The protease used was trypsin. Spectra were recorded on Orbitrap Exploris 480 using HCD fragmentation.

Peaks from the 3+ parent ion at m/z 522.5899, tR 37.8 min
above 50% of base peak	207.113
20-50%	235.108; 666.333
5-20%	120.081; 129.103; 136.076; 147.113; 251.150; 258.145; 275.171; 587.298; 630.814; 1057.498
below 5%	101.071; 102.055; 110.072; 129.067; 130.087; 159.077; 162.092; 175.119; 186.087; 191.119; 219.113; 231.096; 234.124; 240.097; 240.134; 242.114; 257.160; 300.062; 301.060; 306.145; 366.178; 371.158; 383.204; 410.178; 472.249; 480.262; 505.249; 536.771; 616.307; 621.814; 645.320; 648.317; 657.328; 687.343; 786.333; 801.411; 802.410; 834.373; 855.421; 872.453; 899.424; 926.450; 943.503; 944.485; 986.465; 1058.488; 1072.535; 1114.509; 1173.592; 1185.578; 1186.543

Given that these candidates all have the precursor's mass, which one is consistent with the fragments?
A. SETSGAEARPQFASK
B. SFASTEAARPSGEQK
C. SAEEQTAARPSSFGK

Answer: B

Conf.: high, 99%
Peak assignments: imm Q 101.071, imm E 102.055, imm F 120.081, y1-H2O 129.103, y1-NH3 130.087, y1 147.113, AS internal 159.077, FA-CO internal 191.119, a2 207.113, FA internal 219.113, TE internal 231.096, b2 235.108, PSG internal 242.114, y2-H2O 257.160, y2-NH3 258.145, y2 275.171, b3 306.145, PSGE internal 371.158, y9(2+) 472.249, y10(2+) 536.771, y11(2+) 587.298, y12-H2O(2+) 621.814, y12(2+) 630.814, y6 645.320, y13-H2O(2+) 657.328, y13(2+) 666.333, y7 801.411, y8-NH3 855.421, y8 872.453, y9 943.503, y10 1072.535, y11 1173.592